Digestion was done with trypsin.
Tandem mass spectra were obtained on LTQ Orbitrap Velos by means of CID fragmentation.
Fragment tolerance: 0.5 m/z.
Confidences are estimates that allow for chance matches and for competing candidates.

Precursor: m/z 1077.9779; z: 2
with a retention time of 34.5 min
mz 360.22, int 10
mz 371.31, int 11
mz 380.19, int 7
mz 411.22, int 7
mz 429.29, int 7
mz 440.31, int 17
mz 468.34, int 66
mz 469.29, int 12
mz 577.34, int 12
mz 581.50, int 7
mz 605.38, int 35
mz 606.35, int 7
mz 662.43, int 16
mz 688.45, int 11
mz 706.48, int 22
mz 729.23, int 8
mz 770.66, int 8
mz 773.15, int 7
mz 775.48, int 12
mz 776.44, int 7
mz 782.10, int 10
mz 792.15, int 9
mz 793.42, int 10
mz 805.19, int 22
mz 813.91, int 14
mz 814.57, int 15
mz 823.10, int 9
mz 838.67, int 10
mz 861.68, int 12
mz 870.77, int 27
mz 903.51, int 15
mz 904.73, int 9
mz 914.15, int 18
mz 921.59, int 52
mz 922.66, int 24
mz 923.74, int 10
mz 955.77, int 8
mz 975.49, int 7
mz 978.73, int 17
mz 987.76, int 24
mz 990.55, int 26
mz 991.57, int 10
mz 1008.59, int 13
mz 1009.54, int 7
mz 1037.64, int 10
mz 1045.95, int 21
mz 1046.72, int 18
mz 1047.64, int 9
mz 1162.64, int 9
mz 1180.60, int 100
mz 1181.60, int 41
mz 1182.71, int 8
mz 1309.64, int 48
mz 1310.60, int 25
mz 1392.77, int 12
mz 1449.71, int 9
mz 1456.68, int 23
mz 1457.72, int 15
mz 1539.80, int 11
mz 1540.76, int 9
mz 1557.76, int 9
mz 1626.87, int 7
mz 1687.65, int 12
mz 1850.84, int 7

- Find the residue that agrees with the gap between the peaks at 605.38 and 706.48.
  Observed 101.10, residue mass 101.05, matched to threonine (T).

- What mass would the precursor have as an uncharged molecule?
  2153.941 Da, the result of (m/z minus 1.00728) times 2.

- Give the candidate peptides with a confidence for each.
  [+304.2054]-YHTSQSGDEM[+15.9949]TSLSEY [confident]

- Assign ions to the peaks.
  975.49 is y8, 1449.71 is y13, 1687.65 is y15, 468.34 is b1, 605.38 is b2, 706.48 is b3, 793.42 is b4, 921.59 is b5, 1008.59 is b6, 1180.60 is b8, 1309.64 is b9, 1456.68 is b10, 1557.76 is b11, 823.10 is b12^2+, 380.19 is y3-H2O, 688.45 is b3-H2O, 775.48 is b4-H2O, 903.51 is b5-H2O, 990.55 is b6-H2O, 1162.64 is b8-H2O, 1539.80 is b11-H2O, 1626.87 is b12-H2O, 440.31 is a1, 577.34 is a2, 1037.64 is a7, 469.29 is b1 M+1, 606.35 is b2 M+1, 922.66 is b5 M+1, 1009.54 is b6 M+1, 1181.60 is b8 M+1, 1310.60 is b9 M+1, 1457.72 is b10 M+1, 1540.76 is b11-H2O M+1

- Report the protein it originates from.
  Heat shock protein HSP 90-beta (Hsp90ab1, P34058, Rattus norvegicus), residues 457 to 472 (shared; other genes: 1).

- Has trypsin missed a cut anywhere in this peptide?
  Count: 0.